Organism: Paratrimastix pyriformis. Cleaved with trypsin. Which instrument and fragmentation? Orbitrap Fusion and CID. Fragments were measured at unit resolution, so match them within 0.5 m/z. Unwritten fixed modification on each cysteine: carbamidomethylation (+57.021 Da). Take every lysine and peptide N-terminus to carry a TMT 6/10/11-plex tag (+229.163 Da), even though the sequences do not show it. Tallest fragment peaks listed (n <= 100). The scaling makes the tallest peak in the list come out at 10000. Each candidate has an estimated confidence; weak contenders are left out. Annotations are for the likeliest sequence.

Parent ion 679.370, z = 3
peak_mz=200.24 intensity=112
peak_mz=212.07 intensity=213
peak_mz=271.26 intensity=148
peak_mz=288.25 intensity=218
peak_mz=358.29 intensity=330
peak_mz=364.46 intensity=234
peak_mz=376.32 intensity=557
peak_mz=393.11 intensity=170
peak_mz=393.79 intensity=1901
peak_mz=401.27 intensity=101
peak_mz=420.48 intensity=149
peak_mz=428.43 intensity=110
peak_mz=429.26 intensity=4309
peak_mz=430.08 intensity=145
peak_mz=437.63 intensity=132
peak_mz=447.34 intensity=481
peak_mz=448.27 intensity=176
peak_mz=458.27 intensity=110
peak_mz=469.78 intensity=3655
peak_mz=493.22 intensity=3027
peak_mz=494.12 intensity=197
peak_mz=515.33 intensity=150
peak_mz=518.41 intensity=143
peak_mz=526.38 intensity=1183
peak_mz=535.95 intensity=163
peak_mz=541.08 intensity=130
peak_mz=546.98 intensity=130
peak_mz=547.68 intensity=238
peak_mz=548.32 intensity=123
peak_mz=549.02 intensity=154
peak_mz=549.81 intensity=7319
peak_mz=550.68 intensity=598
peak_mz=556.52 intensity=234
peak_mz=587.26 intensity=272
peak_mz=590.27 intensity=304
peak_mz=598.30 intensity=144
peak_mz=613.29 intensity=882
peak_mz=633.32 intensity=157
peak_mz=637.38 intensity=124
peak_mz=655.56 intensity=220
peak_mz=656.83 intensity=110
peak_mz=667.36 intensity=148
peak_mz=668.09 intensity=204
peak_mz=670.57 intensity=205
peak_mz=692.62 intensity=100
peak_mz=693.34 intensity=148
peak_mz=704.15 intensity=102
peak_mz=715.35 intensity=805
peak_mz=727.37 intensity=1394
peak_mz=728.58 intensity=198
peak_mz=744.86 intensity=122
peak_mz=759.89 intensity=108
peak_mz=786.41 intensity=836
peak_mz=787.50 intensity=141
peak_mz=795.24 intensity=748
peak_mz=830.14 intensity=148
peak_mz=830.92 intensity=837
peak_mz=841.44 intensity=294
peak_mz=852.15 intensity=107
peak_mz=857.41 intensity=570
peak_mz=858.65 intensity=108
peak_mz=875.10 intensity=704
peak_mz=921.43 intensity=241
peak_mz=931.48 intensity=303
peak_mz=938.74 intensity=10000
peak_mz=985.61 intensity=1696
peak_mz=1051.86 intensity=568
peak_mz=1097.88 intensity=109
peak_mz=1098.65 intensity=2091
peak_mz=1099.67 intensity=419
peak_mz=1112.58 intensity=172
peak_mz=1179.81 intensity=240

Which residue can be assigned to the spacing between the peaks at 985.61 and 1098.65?
Observed 113.04, residue mass 113.08, matched to leucine or isoleucine (L/I).

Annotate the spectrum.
[(288.25, "y2 +IR"), (727.37, "y6"), (364.46, "y6 2+"), (841.44, "y7 +N"), (938.74, "y8 +P"), (469.78, "y8 2+"), (526.38, "y9 2+ +L"), (1179.81, "y10 +Q"), (590.27, "y10 2+"), (587.26, "b3 +DLE"), (715.35, "b4 +Q"), (786.41, "b5 +A"), (393.79, "b5 2+"), (857.41, "b6 +A"), (429.26, "b6 2+"), (985.61, "b7 +Q"), (493.22, "b7 2+"), (1098.65, "b8 +L"), (549.81, "b8 2+"), (655.56, "b10 2+ +PN"), (875.10, "b14 2+"), (931.48, "b15 2+ +I"), (613.29, "y5-NH3"), (921.43, "y8-NH3"), (787.50, "b5 isotope"), (1099.67, "b8 isotope")]

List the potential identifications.
DLEQAAQLPNPDNIIR, 0.99

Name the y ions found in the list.
y2, y6, y7, y8, y9 and y10.

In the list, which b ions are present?
b3, b4, b5, b6, b7, b8, b10, b14 and b15.

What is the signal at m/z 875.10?
The annotation at m/z 875.10 is b14 2+, which stands for the first 14 residues (DLEQAAQLPNPDNI), charge 2+.

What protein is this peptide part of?
Hydrogenase maturase (PAPYR_1252, A0ABQ8UWZ2), residues 9 to 24.